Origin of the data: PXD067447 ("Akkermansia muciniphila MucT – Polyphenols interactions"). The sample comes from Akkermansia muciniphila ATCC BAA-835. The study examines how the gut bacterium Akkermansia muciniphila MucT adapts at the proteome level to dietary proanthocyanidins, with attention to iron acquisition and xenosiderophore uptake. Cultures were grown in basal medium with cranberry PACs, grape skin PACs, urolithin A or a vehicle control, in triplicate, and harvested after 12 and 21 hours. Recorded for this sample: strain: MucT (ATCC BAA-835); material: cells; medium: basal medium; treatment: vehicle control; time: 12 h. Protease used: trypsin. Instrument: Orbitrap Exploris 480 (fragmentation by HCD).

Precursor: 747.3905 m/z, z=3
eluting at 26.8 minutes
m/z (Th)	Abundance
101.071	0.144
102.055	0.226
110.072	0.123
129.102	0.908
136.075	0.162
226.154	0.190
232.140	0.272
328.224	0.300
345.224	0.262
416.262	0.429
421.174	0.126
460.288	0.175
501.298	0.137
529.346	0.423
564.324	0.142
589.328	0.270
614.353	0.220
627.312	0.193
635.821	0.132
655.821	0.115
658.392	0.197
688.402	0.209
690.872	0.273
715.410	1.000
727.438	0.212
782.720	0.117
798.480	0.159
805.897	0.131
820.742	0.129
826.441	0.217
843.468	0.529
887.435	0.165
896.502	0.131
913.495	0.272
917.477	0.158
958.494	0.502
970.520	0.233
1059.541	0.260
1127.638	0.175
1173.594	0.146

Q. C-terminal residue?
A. R (arginine).

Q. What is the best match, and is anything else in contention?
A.
1. IKTGDVLADGPNTDQGELALGR - secure, 98%

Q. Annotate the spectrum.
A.
* 232.140 = y2
* 345.224 = y3
* 416.262 = y4
* 529.346 = y5
* 658.392 = y6
* 715.410 = y7
* 843.468 = y8
* 958.494 = y9
* 1059.541 = y10
* 1173.594 = y11
* 635.821 = y12^2
* 614.353 = b6
* 727.438 = b7
* 798.480 = b8
* 913.495 = b9
* 970.520 = b10
* 826.441 = y8-17
* 627.312 = y12-17^2
* 655.821 = y13-17^2
* 101.071 = imm(Q)
* 102.055 = imm(E)

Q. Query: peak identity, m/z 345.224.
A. The annotation at m/z 345.224 is y3, which stands for the last 3 residues (LGR), charge 1+.

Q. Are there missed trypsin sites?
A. No cut occurred after K2, so the count is 1.

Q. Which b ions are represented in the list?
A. b6, b7, b8, b9 and b10.

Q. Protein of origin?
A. DNA-directed RNA polymerase subunit beta (rpoB, B2UQY2), residues 725 to 746.